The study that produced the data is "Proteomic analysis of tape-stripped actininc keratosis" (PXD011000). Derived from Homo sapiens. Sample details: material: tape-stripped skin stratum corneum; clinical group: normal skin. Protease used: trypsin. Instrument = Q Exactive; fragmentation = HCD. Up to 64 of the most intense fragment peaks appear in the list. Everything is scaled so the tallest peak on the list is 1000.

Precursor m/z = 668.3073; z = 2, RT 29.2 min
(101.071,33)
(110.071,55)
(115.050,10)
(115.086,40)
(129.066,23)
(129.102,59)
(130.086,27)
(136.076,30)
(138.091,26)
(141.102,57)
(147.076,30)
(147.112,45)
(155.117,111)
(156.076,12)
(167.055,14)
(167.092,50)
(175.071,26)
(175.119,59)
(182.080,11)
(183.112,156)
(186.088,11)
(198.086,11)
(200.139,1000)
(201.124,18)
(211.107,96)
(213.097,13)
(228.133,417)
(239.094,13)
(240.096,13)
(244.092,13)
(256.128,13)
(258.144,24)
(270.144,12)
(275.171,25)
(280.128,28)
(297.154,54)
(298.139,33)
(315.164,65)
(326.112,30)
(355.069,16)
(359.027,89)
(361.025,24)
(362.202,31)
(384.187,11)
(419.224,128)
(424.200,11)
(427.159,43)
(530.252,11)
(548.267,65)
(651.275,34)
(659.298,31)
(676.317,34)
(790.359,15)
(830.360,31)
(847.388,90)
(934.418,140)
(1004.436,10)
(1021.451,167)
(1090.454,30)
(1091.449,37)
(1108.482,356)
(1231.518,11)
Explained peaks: 200.139 a2 | 228.133 b2 | 1108.482 y11 | 1021.451 y10 | 183.112 internal-LS-H2O | 934.418 y9 | 419.224 y4 | 211.107 b2-NH3 | 847.388 y8 | 548.267 y5 | 315.164 b3 | 129.102 y1-H2O | 297.154 b3-H2O | 147.112 y1 | 1091.449 y11-NH3 | 676.317 y6 | 298.139 b3-NH3 | 101.071 imm. Q | 362.202 y3 | 659.298 parent-H2O^2 | 830.360 y8-NH3 | 147.076 internal-SS-CO | 130.086 y1-NH3 | 175.071 internal-SS | 275.171 y2 | 258.144 y2-NH3 | 201.124 internal-LS | 790.359 y7 | 384.187 b4-H2O | 530.252 y5-H2O | 424.200 y8^2
Best match: NLSSSGNQEGSQK
Match confidence: 99%
Also possible: none
Mods: none
Formula: C51H86N18O24
Calculated mass: 1334.6062 Da
Error: -4.6 ppm
Share of listed intensity explained: 78%
Bonds covered: 11 of 12
Taxon: Homo sapiens